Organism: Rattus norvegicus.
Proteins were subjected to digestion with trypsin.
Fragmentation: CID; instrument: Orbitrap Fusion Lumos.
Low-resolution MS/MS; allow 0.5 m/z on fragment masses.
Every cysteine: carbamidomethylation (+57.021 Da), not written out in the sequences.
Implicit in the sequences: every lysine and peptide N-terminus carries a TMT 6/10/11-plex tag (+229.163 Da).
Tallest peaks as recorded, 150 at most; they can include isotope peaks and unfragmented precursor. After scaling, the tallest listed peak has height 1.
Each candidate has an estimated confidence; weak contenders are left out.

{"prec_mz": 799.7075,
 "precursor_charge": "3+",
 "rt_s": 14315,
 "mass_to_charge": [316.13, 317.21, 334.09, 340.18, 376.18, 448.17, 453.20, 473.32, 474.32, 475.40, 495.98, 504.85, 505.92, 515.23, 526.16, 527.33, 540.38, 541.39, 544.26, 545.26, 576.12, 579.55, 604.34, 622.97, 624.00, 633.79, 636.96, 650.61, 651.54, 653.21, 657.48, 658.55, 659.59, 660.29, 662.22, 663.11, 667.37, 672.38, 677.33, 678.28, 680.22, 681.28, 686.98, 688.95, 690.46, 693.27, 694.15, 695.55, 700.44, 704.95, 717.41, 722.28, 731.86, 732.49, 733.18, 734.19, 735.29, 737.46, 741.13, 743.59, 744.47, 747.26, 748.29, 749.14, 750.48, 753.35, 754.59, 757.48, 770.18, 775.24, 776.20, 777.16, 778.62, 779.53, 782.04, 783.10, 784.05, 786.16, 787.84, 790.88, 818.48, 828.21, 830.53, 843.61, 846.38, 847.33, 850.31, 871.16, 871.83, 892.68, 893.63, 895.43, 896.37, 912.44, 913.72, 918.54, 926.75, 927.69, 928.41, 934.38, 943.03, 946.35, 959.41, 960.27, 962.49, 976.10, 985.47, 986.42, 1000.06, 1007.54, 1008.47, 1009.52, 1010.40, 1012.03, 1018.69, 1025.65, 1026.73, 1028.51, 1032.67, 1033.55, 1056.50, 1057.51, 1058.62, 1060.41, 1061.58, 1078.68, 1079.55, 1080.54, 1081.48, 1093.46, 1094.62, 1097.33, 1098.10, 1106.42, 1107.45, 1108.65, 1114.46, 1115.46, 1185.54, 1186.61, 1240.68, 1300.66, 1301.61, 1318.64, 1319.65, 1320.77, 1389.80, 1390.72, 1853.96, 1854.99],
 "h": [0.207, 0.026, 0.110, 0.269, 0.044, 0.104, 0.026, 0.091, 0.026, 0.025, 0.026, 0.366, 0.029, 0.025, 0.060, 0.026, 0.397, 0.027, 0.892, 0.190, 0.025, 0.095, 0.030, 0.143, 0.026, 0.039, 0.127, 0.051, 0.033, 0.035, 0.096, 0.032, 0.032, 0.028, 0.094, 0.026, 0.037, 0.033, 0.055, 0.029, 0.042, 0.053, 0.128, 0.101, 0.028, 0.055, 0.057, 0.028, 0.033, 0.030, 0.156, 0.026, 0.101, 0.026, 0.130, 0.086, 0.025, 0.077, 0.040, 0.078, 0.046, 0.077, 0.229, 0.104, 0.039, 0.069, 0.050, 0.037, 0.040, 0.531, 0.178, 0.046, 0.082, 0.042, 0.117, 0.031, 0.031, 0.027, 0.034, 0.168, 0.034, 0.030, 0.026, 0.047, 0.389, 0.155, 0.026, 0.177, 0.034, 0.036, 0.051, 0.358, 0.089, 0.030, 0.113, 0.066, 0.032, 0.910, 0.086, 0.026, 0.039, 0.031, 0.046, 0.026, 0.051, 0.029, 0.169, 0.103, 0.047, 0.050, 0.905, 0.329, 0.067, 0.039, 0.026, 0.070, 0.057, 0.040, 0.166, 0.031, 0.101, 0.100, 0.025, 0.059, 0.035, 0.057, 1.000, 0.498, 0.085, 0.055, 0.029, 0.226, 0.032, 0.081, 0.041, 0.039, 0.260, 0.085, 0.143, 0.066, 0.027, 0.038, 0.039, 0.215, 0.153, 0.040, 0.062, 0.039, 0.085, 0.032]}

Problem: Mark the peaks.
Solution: 334.09 y2 +EW, 544.26 y4 +PI, 657.48 y5 +I, 1093.46 y8 +CEM[Oxidation], 1318.64 y10 +PQ, 677.33 b4, 748.29 b5 +A, 895.43 b6 +F, 448.17 b6 2+, 1008.47 b7 +I, 504.85 b7 2+, 1079.55 b8 +A, 540.38 b8 2+, 733.18 b11 2+ +PQC, 871.16 b13 2+ +EM[Oxidation], 1853.96 b14 +I, 927.69 b14 2+, 1032.67 b16 2+ +PI, 1097.33 b17 2+ +E, 316.13 y2-H2O, 545.26 y4 13C, 658.55 y5 13C, 678.28 b4 13C, 749.14 b5 13C, 896.37 b6 13C, 1009.52 b7 13C, 1080.54 b8 13C, 1094.62 y8 13C, 1319.65 y10 13C, 1854.99 b14 13C

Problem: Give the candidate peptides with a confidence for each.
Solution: CGETAFIAPQCEM[Oxidation]IPIEW (prob. 98%)

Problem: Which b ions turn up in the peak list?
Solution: b4, b5, b6, b7, b8, b11, b13, b14, b16 and b17.

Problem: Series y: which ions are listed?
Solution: y2, y4, y5, y8 and y10.